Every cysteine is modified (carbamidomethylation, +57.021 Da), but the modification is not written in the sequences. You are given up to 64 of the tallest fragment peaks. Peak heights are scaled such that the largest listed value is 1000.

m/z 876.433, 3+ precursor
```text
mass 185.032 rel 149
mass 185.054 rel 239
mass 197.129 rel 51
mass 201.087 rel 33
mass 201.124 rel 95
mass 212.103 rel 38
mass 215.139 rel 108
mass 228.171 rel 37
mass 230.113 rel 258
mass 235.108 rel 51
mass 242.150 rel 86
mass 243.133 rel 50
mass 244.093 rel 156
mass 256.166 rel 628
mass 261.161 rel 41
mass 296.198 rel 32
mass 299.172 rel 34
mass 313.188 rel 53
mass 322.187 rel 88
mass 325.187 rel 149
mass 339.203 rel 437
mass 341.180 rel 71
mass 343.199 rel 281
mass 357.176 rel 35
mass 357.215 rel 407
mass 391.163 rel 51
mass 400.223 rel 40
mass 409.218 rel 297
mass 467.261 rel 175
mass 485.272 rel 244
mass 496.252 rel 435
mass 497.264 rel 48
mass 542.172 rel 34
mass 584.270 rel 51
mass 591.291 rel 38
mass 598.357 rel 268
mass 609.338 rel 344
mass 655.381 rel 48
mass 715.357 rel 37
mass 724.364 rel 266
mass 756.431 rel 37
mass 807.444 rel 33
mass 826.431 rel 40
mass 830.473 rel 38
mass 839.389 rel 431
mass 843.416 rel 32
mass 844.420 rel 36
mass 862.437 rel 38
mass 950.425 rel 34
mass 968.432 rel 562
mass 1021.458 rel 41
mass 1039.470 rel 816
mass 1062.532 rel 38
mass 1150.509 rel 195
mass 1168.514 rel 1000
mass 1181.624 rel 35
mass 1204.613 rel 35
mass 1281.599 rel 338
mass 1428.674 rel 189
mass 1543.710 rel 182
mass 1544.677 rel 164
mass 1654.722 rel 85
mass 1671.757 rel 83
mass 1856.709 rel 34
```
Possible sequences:
* (+43.01)-VLTQIGTSIQDFIEAEDDLSSFR (99%)
Modifications: carbamylation on the N-terminus | Share of listed intensity explained: 89% | Bond coverage: 19 of 22 | Order not shown by the fragments: V1-L2, S8-I9, F22-R23
Peak identities: internal LT-H2O at 197.129 | internal EA at 201.087 | internal SI at 201.124 | internal TQ-H2O at 212.103 | internal LT at 215.139 | a2 at 228.171 | internal TQ at 230.113 | internal SF at 235.108 | internal QI at 242.150 | internal IE at 243.133 | internal QD at 244.093 | b2 at 256.166 | internal FI at 261.161 | internal QIG at 299.172 | y2 at 322.187 | internal LTQ-H2O at 325.187 | b3-H2O at 339.203 | internal LTQ at 343.199 | internal IQD at 357.176 | b3 at 357.215 | internal QDF at 391.163 | internal TQIG at 400.223 | y3 at 409.218 | b4-H2O at 467.261 | b4 at 485.272 | y4 at 496.252 | b5 at 598.357 | y5 at 609.338 | b6 at 655.381 | y6 at 724.364 | b7 at 756.431 | b8-NH3 at 826.431 | y7 at 839.389 | y8-H2O at 950.425 | y8 at 968.432 | y9-H2O at 1021.458 | y9 at 1039.470 | y10-H2O at 1150.509 | y10 at 1168.514 | b11-H2O at 1181.624 | y11 at 1281.599 | y12 at 1428.674 | y13 at 1543.710 | y14-NH3 at 1654.722 | y14 at 1671.757

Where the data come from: Taxonomy: Homo sapiens. The sample: material: high-grade serous ovarian tumour tissue; clinical group: high-grade serous ovarian cancer. Proteolytic enzyme: trypsin. For these spectra the fragmentation method was HCD.